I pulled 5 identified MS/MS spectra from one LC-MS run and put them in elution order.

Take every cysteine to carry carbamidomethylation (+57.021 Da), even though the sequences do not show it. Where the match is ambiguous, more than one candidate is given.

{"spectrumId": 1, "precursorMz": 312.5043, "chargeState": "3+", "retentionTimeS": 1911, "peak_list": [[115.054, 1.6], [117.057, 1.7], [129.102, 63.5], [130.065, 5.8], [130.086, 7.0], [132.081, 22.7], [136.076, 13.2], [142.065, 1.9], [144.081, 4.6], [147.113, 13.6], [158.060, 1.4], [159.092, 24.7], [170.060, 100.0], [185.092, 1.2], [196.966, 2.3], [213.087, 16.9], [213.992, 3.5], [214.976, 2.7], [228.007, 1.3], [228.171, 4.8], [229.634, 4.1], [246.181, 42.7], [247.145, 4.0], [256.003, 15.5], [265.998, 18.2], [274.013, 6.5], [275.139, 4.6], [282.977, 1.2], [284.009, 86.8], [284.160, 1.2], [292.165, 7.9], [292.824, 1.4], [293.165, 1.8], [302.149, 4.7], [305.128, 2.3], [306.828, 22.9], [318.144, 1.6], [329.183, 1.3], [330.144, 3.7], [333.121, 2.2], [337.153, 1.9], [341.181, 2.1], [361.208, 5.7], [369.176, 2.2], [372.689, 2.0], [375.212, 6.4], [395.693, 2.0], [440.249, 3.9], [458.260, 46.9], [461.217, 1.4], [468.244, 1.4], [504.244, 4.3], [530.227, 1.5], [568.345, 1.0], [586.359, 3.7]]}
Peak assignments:
147.113,y1 +K
246.181,y2 +V
361.208,y3 +D
458.260,y4 +P
229.634,y4++
586.359,y5 +K
375.212,y6++ +Y
129.102,y1-H2O
130.086,y1-NH3
228.171,y2-H2O
440.249,y4-H2O
568.345,y5-H2O
461.217,b3-NH3
337.153,b5-NH3++
306.828,precursor-NH3+++
341.181,internal-KPD
504.244,internal-YKPD
136.076,imm(Y)
159.092,imm(W)
Suggested sequence: WYKPDVK
ID confidence: secure, 99%
Precursor mass error: -0.2 ppm
Bond coverage: 6 of 6
Protein match: Protein Abitram (ABITRAM, Q9NX38)
Neutral mass: 934.491 Da
Residues whose order the peaks leave open: none

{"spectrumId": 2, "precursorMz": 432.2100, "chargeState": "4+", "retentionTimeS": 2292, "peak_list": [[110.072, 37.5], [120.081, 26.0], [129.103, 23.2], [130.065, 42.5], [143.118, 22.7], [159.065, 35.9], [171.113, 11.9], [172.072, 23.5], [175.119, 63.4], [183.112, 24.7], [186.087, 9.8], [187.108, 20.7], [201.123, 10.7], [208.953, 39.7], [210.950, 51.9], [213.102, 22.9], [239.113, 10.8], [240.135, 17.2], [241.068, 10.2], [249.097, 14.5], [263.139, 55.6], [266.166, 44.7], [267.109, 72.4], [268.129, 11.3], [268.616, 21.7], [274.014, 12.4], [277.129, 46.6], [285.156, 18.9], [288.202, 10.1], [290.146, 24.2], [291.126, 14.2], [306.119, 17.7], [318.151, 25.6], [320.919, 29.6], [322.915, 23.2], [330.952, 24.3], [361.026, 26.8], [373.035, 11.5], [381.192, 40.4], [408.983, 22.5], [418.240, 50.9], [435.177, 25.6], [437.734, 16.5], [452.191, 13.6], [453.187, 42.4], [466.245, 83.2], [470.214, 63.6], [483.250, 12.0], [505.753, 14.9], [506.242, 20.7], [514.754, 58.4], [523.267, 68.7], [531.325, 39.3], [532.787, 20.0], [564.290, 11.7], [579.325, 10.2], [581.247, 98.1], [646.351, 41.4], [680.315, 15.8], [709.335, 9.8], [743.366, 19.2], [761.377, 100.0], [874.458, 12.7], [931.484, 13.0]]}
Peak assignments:
175.119,y1 +R
290.146,y2 +D
418.240,y3 +K
531.325,y4 +I
266.166,y4++
646.351,y5 +D
761.377,y6 +D
381.192,y6++
874.458,y7 +L
437.734,y7++
931.484,y8 +G
466.245,y8++
267.109,b2 +HE
453.187,b3 +W
581.247,b4 +Q
291.126,b4++
680.315,b5 +V
743.366,y6-H2O
514.754,y9-H2O++
564.290,y10-H2O++
249.097,b2-H2O
435.177,b3-H2O
239.113,a2
143.118,internal-GL-CO
171.113,internal-GL
110.072,imm(H)
Suggested sequence: HEWQVN(deam)GLDDIKDR
ID confidence: probable, 90%
Alternatives: HEWQVNGLDDIKDR via the M+1 peak (outside chance, 10%)
Precursor mass error: -0.5 ppm
Bond coverage: 12 of 13
Protein match: Cofilin-2 (CFL2, Q9Y281)
Neutral mass: 1724.811 Da
Residues whose order the peaks leave open: H1-E2

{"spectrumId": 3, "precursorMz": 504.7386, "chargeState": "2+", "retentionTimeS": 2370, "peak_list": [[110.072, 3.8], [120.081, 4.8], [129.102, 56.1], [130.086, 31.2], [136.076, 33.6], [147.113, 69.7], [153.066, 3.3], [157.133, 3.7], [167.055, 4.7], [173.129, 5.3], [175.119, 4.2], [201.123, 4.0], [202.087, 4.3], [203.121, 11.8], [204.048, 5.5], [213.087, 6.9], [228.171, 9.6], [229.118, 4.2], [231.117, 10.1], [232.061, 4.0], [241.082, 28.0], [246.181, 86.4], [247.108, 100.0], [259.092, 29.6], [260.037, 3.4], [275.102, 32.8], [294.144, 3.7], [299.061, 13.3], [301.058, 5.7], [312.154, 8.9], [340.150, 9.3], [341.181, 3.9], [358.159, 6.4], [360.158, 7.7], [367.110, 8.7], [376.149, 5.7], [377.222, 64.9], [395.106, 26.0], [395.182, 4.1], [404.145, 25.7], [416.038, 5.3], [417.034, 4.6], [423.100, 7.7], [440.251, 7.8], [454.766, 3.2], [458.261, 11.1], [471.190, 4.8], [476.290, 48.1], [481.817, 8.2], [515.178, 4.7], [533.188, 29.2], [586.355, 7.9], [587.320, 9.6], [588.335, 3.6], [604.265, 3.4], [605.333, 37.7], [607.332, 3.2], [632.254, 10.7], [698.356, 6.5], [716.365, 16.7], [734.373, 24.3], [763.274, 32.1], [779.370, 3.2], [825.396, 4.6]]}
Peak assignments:
147.113,y1 +K
246.181,y2 +V
377.222,y3 +M
476.290,y4 +V
605.333,y5 +E
734.373,y6 +E
275.102,b2 +(pyro)-QY
404.145,b3 +E
533.188,b4 +E
632.254,b5 +V
129.102,y1-H2O
130.086,y1-NH3
228.171,y2-H2O
587.320,y5-H2O
716.365,y6-H2O
515.178,b4-H2O
247.108,a2
376.149,a3
604.265,a5
201.123,internal-EV-CO
203.121,internal-VM-CO
229.118,internal-EV
231.117,internal-VM
241.082,internal-EE-H2O
259.092,internal-EE
340.150,internal-EEV-H2O
358.159,internal-EEV
360.158,internal-EVM
136.076,imm(Y)
Suggested sequence: (pyro)-QYEEVMVK
ID confidence: secure, 99%
Precursor mass error: -0.7 ppm
Bond coverage: 6 of 7
Protein match: Protein Abitram (ABITRAM, Q9NX38)
Neutral mass: 1007.463 Da
Residues whose order the peaks leave open: Q1-Y2

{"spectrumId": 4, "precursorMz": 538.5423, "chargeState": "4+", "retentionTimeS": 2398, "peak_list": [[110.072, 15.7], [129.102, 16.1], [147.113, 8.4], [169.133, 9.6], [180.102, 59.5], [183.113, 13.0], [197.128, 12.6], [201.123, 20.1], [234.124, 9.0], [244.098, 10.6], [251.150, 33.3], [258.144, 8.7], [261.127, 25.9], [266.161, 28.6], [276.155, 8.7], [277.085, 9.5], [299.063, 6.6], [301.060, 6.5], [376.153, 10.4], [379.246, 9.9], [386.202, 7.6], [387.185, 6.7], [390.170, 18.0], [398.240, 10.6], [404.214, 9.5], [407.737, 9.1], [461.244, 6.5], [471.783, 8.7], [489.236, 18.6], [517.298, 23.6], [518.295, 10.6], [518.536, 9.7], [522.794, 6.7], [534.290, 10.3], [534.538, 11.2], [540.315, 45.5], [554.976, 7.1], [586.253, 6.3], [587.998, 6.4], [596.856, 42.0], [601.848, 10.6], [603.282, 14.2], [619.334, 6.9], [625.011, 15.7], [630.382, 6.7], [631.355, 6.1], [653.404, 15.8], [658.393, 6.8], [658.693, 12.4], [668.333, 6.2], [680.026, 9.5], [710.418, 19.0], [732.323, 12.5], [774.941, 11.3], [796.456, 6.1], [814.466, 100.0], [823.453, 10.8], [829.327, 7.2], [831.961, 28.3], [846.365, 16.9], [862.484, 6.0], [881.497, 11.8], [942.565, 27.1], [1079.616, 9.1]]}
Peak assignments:
147.113,y1 +K
276.155,y2 +E
404.214,y3 +Q
517.298,y4 +L
630.382,y5 +I
814.466,y7 +PS
407.737,y7++
942.565,y8 +K
471.783,y8++
1079.616,y9 +H
540.315,y9++
596.856,y10++ +L
398.240,y10+++
653.404,y11++ +I
710.418,y12++ +N
774.941,y13++ +E
831.961,y14++ +N
554.976,y14+++
881.497,y15++ +V
587.998,y15+++
680.026,y17+++ +M(ox)E
261.127,b2 +LM(ox)
390.170,b3 +E
489.236,b4 +V
603.282,b5 +N
732.323,b6 +E
846.365,b7 +N
129.102,y1-H2O
258.144,y2-H2O
386.202,y3-H2O
387.185,y3-NH3
796.456,y7-H2O
823.453,y14-NH3++
197.128,b2-CH4SO
586.253,b5-NH3
461.244,a4
534.290,precursor-NH3++++
183.113,internal-SI-H2O
201.123,internal-SI
251.150,internal-LH
266.161,internal-HK
277.085,internal-M(ox)E
376.153,internal-M(ox)EV
379.246,internal-LHK
110.072,imm(H)
534.538,precursor-NH3++++ M+1
Suggested sequence: LM(ox)EVNENILHKPSILQEK
ID confidence: secure, 99%
Precursor mass error: -0.2 ppm
Bond coverage: 16 of 17
Protein match: Protein Abitram (ABITRAM, Q9NX38)
Neutral mass: 2150.140 Da
Residues whose order the peaks leave open: P12-S13

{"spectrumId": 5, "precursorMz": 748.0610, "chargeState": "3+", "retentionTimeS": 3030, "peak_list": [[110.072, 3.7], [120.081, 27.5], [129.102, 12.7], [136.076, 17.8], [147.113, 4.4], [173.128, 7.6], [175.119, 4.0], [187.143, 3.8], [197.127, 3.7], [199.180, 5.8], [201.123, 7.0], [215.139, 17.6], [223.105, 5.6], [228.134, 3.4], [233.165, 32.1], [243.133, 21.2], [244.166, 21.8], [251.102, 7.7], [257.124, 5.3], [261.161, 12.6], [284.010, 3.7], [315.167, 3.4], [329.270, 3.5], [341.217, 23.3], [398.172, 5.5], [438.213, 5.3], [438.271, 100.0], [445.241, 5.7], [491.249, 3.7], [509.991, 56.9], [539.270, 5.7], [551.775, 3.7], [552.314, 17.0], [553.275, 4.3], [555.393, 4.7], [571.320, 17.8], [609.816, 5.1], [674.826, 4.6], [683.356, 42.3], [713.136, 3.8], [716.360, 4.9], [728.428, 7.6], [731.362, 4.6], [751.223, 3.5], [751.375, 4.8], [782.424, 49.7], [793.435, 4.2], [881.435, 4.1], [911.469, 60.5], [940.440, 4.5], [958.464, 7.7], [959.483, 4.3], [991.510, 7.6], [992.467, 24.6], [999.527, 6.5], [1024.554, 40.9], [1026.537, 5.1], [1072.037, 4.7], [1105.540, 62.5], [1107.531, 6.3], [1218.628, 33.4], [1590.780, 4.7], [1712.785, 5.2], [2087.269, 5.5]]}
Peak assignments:
147.113,y1 +K
244.166,y2 +P
341.217,y3 +P
438.271,y4 +P
552.314,y5 +N
683.356,y6 +M
782.424,y7 +V
911.469,y8 +E
1024.554,y9 +L
991.510,y17++
261.161,b2 +FL
491.249,b4 +ET
992.467,b8
1105.540,b9 +L
553.275,b9++
1218.628,b10 +I
609.816,b10++
129.102,y1-H2O
731.362,b6-NH3
233.165,a2
215.139,internal-LE-CO
243.133,internal-LE
120.081,imm(F)
Suggested sequence: FLETEKDELILEVMNPPPK
ID confidence: secure, 99%
Precursor mass error: +0.4 ppm
Bond coverage: 13 of 18
Protein match: tRNA pseudouridine synthase Pus10 (PUS10, Q3MIT2)
Neutral mass: 2241.161 Da
Residues whose order the peaks leave open: F1-L2, E3-T4, E5-E8

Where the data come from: Sample source (organism): Homo sapiens. The proteins underwent trypsin digestion. Precursors were fragmented using HCD.